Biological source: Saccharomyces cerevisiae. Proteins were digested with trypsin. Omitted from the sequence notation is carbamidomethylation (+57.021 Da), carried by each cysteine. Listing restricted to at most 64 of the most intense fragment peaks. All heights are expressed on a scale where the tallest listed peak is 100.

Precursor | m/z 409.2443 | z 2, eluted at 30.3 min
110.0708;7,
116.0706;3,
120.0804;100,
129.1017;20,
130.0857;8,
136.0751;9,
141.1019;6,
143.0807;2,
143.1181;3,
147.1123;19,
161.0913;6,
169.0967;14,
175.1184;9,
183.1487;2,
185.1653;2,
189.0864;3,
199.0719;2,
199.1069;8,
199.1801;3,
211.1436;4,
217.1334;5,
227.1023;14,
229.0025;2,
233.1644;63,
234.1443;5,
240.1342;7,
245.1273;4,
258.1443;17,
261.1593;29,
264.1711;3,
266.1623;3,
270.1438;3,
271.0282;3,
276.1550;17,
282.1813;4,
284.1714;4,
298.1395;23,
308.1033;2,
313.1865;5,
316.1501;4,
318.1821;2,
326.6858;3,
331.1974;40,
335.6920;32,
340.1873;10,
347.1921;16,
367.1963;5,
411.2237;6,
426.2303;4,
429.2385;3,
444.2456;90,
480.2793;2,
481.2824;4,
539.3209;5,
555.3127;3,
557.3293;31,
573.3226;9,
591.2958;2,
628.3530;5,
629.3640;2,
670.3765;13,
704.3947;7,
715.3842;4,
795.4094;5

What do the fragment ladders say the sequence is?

Given a precursor m/z of 409.2443 and a charge of 2+, the neutral mass equals 816.474 Da.

The y ladder begins at 19.018 (water plus a proton) and is read from the C-terminus:
y1 147.1123: +128.0945 = K
y2 276.1550: +129.0427 = E
y3 347.1921: +71.0371 = A
y4 444.2456: +97.0535 = P
y5 557.3293: +113.0837 = L/I
y6 704.3947: +147.0654 = F
Beyond the last y ion, up to the whole peptide (MH+): 113.09 = L/I

The peptide assignment is LFIPAEK, for which the calculated mass is 816.475 Da. The mass differences alone cannot distinguish L from I.

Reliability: 99%
Fragment assignments: 120.0804 is imm(F) | 129.1017 is y1-H2O | 130.0857 is y1-NH3 | 141.1019 is PA-CO internal | 147.1123 is y1 | 169.0967 is PA internal | 183.1487 is IP-CO internal | 211.1436 is IP internal | 233.1644 is a2 | 258.1443 is y2-H2O | 261.1593 is b2 | 276.1550 is y2 | 282.1813 is IPA internal | 298.1395 is PAE internal | 347.1921 is y3 | 411.2237 is IPAE internal | 426.2303 is y4-H2O | 444.2456 is y4 | 539.3209 is y5-H2O | 557.3293 is y5 | 704.3947 is y6